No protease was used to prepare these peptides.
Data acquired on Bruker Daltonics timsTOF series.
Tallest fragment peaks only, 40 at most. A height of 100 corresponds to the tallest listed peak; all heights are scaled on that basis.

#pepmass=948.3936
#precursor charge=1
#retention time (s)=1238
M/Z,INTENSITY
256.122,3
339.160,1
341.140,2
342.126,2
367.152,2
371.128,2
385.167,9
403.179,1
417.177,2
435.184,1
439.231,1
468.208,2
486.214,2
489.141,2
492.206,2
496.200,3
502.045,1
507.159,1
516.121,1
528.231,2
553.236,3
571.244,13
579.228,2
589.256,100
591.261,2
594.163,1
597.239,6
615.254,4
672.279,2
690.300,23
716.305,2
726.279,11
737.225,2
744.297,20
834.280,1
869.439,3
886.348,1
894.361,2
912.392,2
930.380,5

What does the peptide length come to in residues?
Peptide length = 8 residues.

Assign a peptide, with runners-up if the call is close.
EETPGTEW
Chance of being right: 0.99

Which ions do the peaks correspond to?
  589.256 y5
  690.300 y6
  744.297 b7
  571.244 y5-18
  726.279 b7-18
  385.167 int(ETPG)
  597.239 b6-18
  930.380 parent-18
  615.254 b6
  496.200 b5-18
  256.122 int(TPG)
  716.305 a7
  417.177 y3-18
  492.206 y4
  435.184 y3

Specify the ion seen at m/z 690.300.
m/z 690.300: y6, the last 6 residues (TPGTEW), charge 1+.

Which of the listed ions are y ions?
y3, y4, y5 and y6.

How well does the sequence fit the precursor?
Since the calculated m/z is 948.3945, the error works out to -1.0 ppm.